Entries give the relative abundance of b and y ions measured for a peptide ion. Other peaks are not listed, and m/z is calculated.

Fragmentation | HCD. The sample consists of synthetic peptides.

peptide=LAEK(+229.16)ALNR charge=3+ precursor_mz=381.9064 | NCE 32
```text
175.119(17) <y1+>
185.128(15) <b2+>
289.162(6) <y2+>
402.246(9) <y3+>
415.774(28) <y5++>
473.283(24) <y4+>
480.295(74) <y6++>
515.814(100) <y7++>
671.429(3) <b4+>
742.466(3) <b5+>
```

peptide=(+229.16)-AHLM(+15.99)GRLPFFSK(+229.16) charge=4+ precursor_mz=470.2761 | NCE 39
```text
219.637(15) <b2++>
232.158(2) <y2++>
276.179(4) <b3++>
301.207(31) <b1+>
304.508(14) <b6+++>
342.202(5) <b7+++>
349.696(3) <b4++>
374.553(7) <b8+++>
376.276(38) <y1+>
423.576(2) <b9+++>
427.752(2) <y5++>
438.266(62) <b2+>
456.258(23) <b6++>
463.308(100) <y2+>
512.800(14) <b7++>
551.350(5) <b3+>
561.326(4) <b8++>
590.856(15) <y8++>
610.376(29) <y3+>
634.860(11) <b9++>
664.373(5) <y9++>
757.445(5) <y4+>
854.497(6) <y5+>
967.581(1) <y6+>
```

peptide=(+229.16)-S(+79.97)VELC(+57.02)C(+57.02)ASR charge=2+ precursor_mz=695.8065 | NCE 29
```text
175.119(64) <y1+>
262.151(19) <y2+>
333.188(23) <y3+>
397.169(100) <b1+>
493.219(21) <y4+>
496.237(8) <b2+>
625.280(64) <b3+>
653.249(61) <y5+>
738.364(40) <b4+>
766.333(83) <y6+>
895.376(49) <y7+>
898.394(16) <b5+>
994.444(71) <y8+>
1058.425(7) <b6+>
1129.462(10) <b7+>
```

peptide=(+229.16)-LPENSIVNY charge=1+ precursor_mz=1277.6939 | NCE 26
```text
296.124(1) <y2+>
343.254(55) <b1+>
440.307(3) <b2+>
569.350(22) <b3+>
595.309(1) <y5+>
683.393(22) <b4+>
709.352(3) <y6+>
770.425(42) <b5+>
883.509(94) <b6+>
935.447(94) <y8+>
982.577(100) <b7+>
1096.620(55) <b8+>
```

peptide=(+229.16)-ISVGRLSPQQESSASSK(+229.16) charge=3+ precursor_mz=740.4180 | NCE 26
```text
343.254(39) <b1+>
371.742(11) <b5++>
376.276(22) <y1+>
428.284(6) <b6++>
430.286(11) <b2+>
463.308(22) <y2+>
471.800(17) <b7++>
529.355(11) <b3+>
550.340(39) <y3+>
584.356(17) <b9++>
621.377(28) <y4+>
639.330(28) <y10++>
682.846(6) <y11++>
708.409(50) <y5+>
712.907(78) <b11++>
756.423(39) <b12++>
795.441(50) <y6+>
799.939(28) <b13++>
835.457(33) <b14++>
845.950(17) <y14++>
878.973(22) <b15++>
895.484(17) <y15++>
922.489(11) <b16++>
924.484(22) <y7+>
939.000(100) <y16++>
942.593(11) <b7+>
1052.542(11) <y8+>
1277.653(17) <y10+>
```

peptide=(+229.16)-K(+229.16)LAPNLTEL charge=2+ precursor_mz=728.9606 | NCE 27
```text
261.145(2) <y2+>
362.192(4) <y3+>
434.805(2) <b4++>
491.826(12) <b5++>
548.368(41) <b6++>
587.428(4) <b1+>
598.892(66) <b7++>
663.413(100) <b8++>
686.372(13) <y6+>
700.512(4) <b2+>
757.409(2) <y7+>
771.549(15) <b3+>
1095.729(3) <b6+>
1196.777(2) <b7+>
```

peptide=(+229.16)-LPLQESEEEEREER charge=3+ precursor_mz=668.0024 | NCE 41
```text
175.119(55) <y1+>
295.156(15) <y4++>
304.162(49) <y2+>
343.254(100) <b1+>
359.678(18) <y5++>
424.199(9) <y6++>
433.204(15) <y3+>
440.307(11) <b2+>
488.720(12) <y7++>
553.391(43) <b3+>
589.305(5) <y4+>
596.757(15) <y9++>
661.279(3) <y10++>
681.450(15) <b4+>
718.348(3) <y5+>
725.308(6) <y11++>
781.850(8) <y12++>
785.402(2) <b11++>
810.492(6) <b5+>
830.376(51) <y13++>
847.390(2) <y6+>
849.923(2) <b12++>
897.524(2) <b6+>
914.444(3) <b13++>
976.433(2) <y7+>
1026.567(2) <b7+>
1155.609(1) <b8+>
1192.508(2) <y9+>
1321.550(1) <y10+>
```

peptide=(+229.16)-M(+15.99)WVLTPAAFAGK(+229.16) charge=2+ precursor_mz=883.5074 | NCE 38
```text
376.276(20) <y1+>
377.206(23) <b1+>
433.297(39) <y2+>
445.768(2) <y7++>
504.334(29) <y3+>
563.285(17) <b2+>
651.403(22) <y4+>
662.353(17) <b3+>
722.440(16) <y5+>
775.437(14) <b4+>
793.477(7) <y6+>
876.485(12) <b5+>
890.530(100) <y7+>
991.577(24) <y8+>
1044.575(1) <b7+>
1104.661(20) <y9+>
1115.612(2) <b8+>
1203.730(7) <y10+>
1389.809(4) <y11+>
```

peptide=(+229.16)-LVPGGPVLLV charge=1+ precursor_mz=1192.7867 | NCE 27
```text
343.254(14) <b1+>
442.323(79) <b2+>
539.375(2) <b3+>
540.376(3) <y5+>
596.397(8) <b4+>
597.397(1) <y6+>
653.418(18) <b5+>
750.471(1) <b6+>
751.471(100) <y8+>
849.540(17) <b7+>
850.540(15) <y9+>
962.624(28) <b8+>
1075.708(30) <b9+>
```

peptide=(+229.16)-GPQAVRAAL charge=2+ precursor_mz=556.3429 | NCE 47
```text
132.102(13) <y1+>
203.139(11) <y2+>
287.192(34) <b1+>
384.244(4) <b2+>
413.251(12) <y8++>
419.758(22) <b6++>
430.277(9) <y4+>
455.277(2) <b7++>
490.796(1) <b8++>
512.303(71) <b3+>
529.346(6) <y5+>
583.340(100) <b4+>
600.383(12) <y6+>
682.409(22) <b5+>
728.441(5) <y7+>
825.494(10) <y8+>
```

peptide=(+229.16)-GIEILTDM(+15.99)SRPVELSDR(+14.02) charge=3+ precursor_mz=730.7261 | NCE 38
```text
189.135(100) <y1+>
287.192(14) <b1+>
304.162(2) <y2+>
391.194(5) <y3+>
400.276(12) <b2+>
415.224(7) <y7++>
493.275(22) <y8++>
504.278(17) <y4+>
529.318(38) <b3+>
536.791(18) <y9++>
610.309(25) <y10++>
633.320(10) <y5+>
642.402(39) <b4+>
681.368(9) <b10++>
732.389(5) <y6+>
755.486(23) <b5+>
829.441(52) <y7+>
831.430(5) <y14++>
843.950(8) <b13++>
856.534(8) <b6+>
895.951(2) <y15++>
900.492(2) <b14++>
952.493(2) <y16++>
971.561(35) <b7+>
985.543(34) <y8+>
1001.522(13) <b16++>
```

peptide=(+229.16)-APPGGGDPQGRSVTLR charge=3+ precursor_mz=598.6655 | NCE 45
```text
175.119(55) <y1+>
288.203(4) <y2+>
301.207(51) <b1+>
366.230(1) <y6++>
389.251(7) <y3+>
394.741(4) <y7++>
398.260(10) <b2+>
458.770(2) <y8++>
488.319(4) <y4+>
507.296(100) <y9++>
552.334(3) <b4+>
575.351(14) <y5+>
609.356(2) <b5+>
650.342(4) <y13++>
666.377(3) <b6+>
698.868(6) <y14++>
747.395(5) <y15++>
781.404(16) <b7+>
788.474(1) <y7+>
1013.585(6) <y9+>
```

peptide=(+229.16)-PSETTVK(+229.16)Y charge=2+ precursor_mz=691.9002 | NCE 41
```text
182.081(48) <y1+>
414.255(26) <b2+>
539.339(96) <y2+>
543.298(66) <b3+>
601.363(19) <b7++>
638.407(47) <y3+>
644.345(73) <b4+>
739.455(37) <y4+>
745.393(100) <b5+>
840.503(35) <y5+>
844.461(71) <b6+>
969.545(19) <y6+>
1056.578(18) <y7+>
```